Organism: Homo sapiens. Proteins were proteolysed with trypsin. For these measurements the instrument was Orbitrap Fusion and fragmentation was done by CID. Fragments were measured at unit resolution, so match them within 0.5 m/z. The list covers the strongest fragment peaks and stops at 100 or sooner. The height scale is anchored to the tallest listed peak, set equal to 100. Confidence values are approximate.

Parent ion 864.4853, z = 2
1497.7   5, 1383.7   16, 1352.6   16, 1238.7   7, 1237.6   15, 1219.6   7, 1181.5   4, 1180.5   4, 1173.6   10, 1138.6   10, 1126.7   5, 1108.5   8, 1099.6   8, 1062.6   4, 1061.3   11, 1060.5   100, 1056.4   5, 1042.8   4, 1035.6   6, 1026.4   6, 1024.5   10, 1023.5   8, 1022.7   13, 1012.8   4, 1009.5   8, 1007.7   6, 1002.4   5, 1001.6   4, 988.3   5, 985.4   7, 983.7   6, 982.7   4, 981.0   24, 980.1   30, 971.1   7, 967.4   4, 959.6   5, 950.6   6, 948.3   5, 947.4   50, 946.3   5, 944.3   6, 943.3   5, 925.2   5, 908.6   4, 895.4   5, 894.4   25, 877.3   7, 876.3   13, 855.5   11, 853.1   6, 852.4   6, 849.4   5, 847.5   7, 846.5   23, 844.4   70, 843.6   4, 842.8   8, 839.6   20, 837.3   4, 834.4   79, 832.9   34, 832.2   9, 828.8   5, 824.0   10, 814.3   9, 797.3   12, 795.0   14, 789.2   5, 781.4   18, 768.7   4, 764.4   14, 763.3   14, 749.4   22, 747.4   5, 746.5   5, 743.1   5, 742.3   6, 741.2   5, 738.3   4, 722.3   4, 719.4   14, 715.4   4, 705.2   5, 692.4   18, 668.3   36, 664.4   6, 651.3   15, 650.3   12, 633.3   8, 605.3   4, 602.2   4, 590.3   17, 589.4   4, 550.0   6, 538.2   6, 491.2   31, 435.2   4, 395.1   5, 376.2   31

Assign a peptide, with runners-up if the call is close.
TENPLILIDEVDK(tmt)
Confidence in the match: almost certain, 99%
Also possible: -

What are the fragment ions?
y(1) +K(tmt) 376.2; y(2) +D 491.2; y(3) +V 590.3; y(4) +E 719.4; y(5) +D 834.4; y(6) +I 947.4; y(7) +L 1060.5; y(8) +I 1173.6; y(10) +PL 1383.7; y(10)++ 692.4; y(11)++ +N 749.4; b(6) 668.3; b(7) +L 781.4; b(8) +I 894.4; b(9) +D 1009.5; b(10) +E 1138.6; b(11) +V 1237.6; b(12) +D 1352.6; b(5)-NH3 538.2; b(6)-H2O 650.3; b(6)-NH3 651.3; b(7)-H2O 763.3; b(7)-NH3 764.4; b(11)-H2O 1219.6; prec-H2O++ 855.5; b(8) isotope 895.4; y(6) isotope 948.3; b(11) isotope 1238.7

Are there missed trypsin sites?
No missed cleavages.

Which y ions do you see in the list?
y1, y2, y3, y4, y5, y6, y7, y8, y10 and y11.